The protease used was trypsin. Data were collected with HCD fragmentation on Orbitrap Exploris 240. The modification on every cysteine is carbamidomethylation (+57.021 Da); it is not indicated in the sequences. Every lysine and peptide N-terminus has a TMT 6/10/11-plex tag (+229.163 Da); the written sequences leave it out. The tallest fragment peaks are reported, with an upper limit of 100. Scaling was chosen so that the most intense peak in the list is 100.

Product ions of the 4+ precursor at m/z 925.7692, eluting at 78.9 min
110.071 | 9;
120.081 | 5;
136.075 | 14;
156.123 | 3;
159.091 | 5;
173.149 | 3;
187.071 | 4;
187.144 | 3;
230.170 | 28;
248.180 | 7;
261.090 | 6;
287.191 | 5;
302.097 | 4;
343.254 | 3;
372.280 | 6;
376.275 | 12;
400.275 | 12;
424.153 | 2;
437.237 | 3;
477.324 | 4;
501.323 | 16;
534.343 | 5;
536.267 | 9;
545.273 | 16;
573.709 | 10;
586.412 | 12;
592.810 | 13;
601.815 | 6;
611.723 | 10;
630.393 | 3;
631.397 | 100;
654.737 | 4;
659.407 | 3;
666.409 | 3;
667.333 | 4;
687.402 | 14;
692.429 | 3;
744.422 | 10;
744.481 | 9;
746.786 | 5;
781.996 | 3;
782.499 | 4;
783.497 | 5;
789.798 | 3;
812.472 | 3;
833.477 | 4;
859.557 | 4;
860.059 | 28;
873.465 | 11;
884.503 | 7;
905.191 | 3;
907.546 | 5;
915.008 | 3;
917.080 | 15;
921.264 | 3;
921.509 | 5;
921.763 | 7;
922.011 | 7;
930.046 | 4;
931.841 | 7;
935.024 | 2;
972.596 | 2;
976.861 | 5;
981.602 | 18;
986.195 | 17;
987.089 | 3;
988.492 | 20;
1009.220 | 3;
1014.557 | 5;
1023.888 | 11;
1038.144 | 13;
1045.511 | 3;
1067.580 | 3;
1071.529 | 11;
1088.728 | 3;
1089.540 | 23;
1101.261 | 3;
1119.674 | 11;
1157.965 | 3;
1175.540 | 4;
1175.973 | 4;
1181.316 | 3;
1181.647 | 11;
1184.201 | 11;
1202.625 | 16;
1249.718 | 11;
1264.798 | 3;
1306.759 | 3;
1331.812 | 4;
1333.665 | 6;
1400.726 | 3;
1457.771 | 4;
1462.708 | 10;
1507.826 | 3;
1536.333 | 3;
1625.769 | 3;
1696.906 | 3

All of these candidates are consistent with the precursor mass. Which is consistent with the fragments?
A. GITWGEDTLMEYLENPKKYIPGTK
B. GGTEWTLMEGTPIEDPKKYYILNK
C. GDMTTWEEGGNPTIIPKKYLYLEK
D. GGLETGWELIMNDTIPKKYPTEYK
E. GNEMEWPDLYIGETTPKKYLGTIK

Answer: A
Matched b and y ions: 36 for A, 2 for B, 2 for C, 3 for D and 2 for E.

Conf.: confident
Peak labels:
136.075 imm(Y)
159.091 imm(W)
187.071 int GE
230.170 whole tag
261.090 int ME
287.191 b_1
302.097 int GED
372.280 a_2
376.275 y_1
400.275 b_2
424.153 int MEY
477.324 y_2
501.323 b_3
534.343 y_3
573.709 y_9^3
611.723 y_10^3
631.397 y_4
654.737 y_11^3
659.407 a_4
687.402 b_4
692.429 y_12^3
744.422 b_5
744.481 y_5
746.786 y_13^3
789.798 y_14^3
833.477 y_15^3
860.059 y_9^2
873.465 b_6
907.546 y_6
917.080 y_10^2
921.264 parent-18^4
921.509 parent-17^4
921.763 parent-17^4 M+1
922.011 parent-17^4 M+2
931.841 b_18^3
972.596 y_11-18^2
981.602 y_11^2
986.195 b_19^3
988.492 b_7
1023.888 b_20^3
1038.144 y_12^2
1071.529 b_8-18
1088.728 int PKKYI
1089.540 b_8
1119.674 y_13^2
1184.201 y_14^2
1202.625 b_9
1249.718 y_15^2
1264.798 y_7
1333.665 b_10
1462.708 b_11
1625.769 b_12